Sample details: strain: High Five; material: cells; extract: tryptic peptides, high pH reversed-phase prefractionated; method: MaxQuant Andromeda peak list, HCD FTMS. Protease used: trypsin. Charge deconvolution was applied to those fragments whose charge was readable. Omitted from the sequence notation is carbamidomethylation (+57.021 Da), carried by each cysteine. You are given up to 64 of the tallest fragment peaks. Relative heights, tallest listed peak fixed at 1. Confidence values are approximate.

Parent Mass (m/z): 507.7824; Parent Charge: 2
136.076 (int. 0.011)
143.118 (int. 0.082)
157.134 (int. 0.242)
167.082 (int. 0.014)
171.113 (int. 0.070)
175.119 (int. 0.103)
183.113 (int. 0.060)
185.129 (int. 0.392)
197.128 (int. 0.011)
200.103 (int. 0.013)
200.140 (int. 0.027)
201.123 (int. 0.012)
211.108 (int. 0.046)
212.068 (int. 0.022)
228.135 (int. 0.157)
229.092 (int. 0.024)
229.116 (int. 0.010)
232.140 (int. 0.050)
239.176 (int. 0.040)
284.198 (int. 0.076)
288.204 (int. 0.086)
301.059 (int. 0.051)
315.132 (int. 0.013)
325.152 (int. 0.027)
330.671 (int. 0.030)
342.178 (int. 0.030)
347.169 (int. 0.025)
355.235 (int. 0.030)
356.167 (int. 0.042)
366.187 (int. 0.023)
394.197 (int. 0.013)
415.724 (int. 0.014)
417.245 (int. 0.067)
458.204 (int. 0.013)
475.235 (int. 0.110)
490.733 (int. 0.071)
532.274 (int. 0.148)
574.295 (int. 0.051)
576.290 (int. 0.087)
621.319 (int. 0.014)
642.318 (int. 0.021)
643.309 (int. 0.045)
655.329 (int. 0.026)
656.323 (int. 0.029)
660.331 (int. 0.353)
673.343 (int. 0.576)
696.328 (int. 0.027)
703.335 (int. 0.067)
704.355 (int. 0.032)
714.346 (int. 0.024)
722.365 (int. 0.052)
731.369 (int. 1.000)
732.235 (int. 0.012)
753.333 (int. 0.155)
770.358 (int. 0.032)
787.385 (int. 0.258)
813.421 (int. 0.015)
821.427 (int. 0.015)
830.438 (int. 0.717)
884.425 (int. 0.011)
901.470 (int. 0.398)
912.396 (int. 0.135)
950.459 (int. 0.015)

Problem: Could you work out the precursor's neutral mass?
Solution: The expression (m/z − 1.00728) × 2 evaluates to 1013.550 Da.

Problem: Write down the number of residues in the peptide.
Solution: Its length is 9 residues.

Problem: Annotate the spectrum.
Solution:
175.119  y1+
288.204  y2+
417.245  y3+
532.274  y4+
660.331  y5+
330.671  y5++
731.369  y6+
366.187  y6++
830.438  y7+
415.724  y7++
901.470  y8+
185.129  b2+
284.198  b3+
355.235  b4+
642.318  y5-H2O+
643.309  y5-NH3+
714.346  y6-NH3+
157.134  a2+
143.118  internal AV-CO
171.113  internal AV
200.103  internal AQ
315.132  internal AQD

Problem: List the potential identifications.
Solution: LAVAQDEIR
Reliability: 99%